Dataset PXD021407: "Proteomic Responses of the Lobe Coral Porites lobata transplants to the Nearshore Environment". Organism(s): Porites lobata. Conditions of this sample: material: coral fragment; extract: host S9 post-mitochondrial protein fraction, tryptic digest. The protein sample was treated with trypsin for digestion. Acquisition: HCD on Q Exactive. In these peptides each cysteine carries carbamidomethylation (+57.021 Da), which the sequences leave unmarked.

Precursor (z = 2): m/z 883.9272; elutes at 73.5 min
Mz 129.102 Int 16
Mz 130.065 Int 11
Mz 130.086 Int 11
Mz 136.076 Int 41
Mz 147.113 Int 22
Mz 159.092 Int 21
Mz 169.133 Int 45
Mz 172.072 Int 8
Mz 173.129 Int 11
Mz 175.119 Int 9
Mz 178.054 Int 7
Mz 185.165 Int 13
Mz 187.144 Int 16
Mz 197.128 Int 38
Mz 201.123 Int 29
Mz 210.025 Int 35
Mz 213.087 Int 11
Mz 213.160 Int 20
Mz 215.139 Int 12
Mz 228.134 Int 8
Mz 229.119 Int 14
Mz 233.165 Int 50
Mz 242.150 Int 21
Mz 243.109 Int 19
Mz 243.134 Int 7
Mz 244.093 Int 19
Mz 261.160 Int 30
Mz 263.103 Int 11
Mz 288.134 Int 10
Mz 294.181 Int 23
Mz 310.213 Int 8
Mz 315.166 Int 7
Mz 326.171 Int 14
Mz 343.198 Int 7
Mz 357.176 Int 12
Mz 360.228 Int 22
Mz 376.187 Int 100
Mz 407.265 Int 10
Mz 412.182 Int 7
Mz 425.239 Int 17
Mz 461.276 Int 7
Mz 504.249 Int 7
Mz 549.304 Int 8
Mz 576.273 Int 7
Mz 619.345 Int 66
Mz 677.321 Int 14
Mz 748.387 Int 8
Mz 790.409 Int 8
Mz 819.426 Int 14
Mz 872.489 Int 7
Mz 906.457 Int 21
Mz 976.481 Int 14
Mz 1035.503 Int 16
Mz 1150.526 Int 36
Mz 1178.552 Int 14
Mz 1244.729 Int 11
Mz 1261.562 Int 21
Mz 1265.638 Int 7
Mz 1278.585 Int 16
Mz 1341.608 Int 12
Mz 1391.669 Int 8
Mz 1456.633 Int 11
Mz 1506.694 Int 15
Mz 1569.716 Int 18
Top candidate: IFDLQDESAEPDLFK - confident
Modified residues: none; Chemical formula: C80H119N17O28; Calculated mass: 1765.8410 Da; Mass error: -0.7 ppm; Intensity explained: 53%; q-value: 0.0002; Neutral mass: 1765.840 Da
Identified fragments: 147.113 (y(1)) | 294.181 (y(2)) | 407.265 (y(3)) | 619.345 (y(5)) | 748.387 (y(6)) | 819.426 (y(7)) | 906.457 (y(8)) | 1035.503 (y(9)) | 1150.526 (y(10)) | 1278.585 (y(11)) | 1391.669 (y(12)) | 1506.694 (y(13)) | 261.160 (b(2)) | 376.187 (b(3)) | 129.102 (y(1)-H2O) | 130.086 (y(1)-NH3) | 1261.562 (y(11)-NH3) | 233.165 (a(2)) | 201.123 (internal DL-CO) | 213.087 (internal PD) | 229.119 (internal DL) | 242.150 (internal LQ) | 244.093 (internal QD) | 263.103 (internal FD) | 326.171 (internal PDL) | 357.176 (internal DLQ)